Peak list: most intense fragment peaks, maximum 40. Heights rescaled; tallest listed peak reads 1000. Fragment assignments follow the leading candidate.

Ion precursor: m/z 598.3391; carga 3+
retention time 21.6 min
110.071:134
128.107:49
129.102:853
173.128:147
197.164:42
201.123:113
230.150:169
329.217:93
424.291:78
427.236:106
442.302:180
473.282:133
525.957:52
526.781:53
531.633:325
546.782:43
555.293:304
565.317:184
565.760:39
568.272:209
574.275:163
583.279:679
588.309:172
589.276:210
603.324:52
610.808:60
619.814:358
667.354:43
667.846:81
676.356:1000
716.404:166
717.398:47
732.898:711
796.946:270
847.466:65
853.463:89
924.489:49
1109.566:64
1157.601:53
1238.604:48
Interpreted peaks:
y_4+: 473.282
y_5+: 588.309
y_6+: 716.404
y_7+: 853.463
y_7++: 427.236
y_10++: 526.781
y_11++: 555.293
y_12++: 619.814
y_13++: 676.356
y_14++: 732.898
y_15++: 796.946
y_15+++: 531.633
y_16++: 847.466
y_16+++: 565.317
b_2+: 201.123
b_3+: 329.217
b_4+: 442.302
y_11-NH3++: 546.782
y_12-H2O++: 610.808
y_13-H2O++: 667.354
y_13-NH3++: 667.846
b_4-H2O+: 424.291
a_2+: 173.128
int(TK): 230.150
immonium H: 110.071
Putative IDs: {"VTKIIEGGAAHKDGRLQ": "very strong, 99%"}
Chemical formula: C77H133N25O24
Precursor mass error: -0.0 ppm
Protein match: Disks large homolog 4 (DLG4, P78352)
Taxon: Homo sapiens

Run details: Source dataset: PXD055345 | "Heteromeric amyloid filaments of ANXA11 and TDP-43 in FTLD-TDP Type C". Taxonomy: Homo sapiens. Experimental condition: material: prefrontal cortex, sarkosyl-insoluble filament extract; clinical group: FTLD-TDP type C; extract: sarkosyl-insoluble, chymotrypsin digest; fraction: 3. Protein cleavage by chymotrypsin. Recorded with HCD fragmentation (instrument: Q Exactive Plus).